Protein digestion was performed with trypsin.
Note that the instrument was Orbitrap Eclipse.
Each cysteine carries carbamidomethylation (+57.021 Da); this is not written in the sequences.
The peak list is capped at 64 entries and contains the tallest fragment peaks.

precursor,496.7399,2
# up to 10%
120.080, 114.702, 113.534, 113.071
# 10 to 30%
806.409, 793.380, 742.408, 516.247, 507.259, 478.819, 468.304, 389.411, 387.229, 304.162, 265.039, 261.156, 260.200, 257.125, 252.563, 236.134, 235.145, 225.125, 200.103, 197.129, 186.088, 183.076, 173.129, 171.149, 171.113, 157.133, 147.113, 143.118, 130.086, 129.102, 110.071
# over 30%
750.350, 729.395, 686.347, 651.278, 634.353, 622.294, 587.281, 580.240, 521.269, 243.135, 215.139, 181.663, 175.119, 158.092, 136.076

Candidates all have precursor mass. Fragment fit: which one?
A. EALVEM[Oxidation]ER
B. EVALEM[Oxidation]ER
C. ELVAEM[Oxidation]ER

Best fit: C

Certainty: very strong
Peak assignments:
158.092	y1-NH3
175.119	y1
215.139	a2
225.125	b2-H2O
243.135	b2
304.162	y2
580.240	y4
587.281	y5-CH4SO
651.278	y5
686.347	y6-CH4SO
750.350	y6